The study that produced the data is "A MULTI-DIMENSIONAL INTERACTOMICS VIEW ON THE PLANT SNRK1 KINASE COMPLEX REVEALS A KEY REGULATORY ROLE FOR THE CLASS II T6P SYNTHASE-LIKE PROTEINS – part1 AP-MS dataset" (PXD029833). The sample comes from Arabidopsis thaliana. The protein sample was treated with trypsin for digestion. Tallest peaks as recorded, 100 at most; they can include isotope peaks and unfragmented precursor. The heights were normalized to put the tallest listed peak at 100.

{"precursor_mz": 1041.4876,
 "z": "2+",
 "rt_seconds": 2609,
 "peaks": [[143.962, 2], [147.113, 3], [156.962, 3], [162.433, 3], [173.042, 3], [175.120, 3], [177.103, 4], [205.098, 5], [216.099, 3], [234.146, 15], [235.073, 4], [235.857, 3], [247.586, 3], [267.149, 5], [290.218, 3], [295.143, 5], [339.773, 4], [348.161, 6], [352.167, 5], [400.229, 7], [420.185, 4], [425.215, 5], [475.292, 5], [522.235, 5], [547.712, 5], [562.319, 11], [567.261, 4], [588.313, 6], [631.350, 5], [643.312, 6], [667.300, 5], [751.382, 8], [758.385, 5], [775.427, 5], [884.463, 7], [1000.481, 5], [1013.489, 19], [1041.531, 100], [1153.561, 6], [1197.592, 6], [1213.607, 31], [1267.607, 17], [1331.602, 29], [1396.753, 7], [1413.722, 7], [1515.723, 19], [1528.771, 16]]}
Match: GFTNFAIDFM[Oxidation]M[Oxidation]GGVSAAVSK 0.99
Elemental formula: C92H140N22O29S2 | Monoisotopic mass: 2080.9598 Da | Precursor error: +0.4 ppm | Share of listed intensity explained: 34% | Backbone bonds with an ion: 10 of 19 | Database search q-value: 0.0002 | Observed mass: 2080.961 Da | Residues whose order the peaks leave open: G1-F2, T3-N4, A6-I7, D8-F9, G12-V14, A16-V18
Assignments:
ion	m/z
y1	147.113
a2	177.103
b2	205.098
y2	234.146
b4	420.185
y5	475.292
y6	562.319
b5	567.261
b7	751.382
y9	775.427
b9	1013.489
y13-CH4SO	1267.607
y13	1331.602
y15	1515.723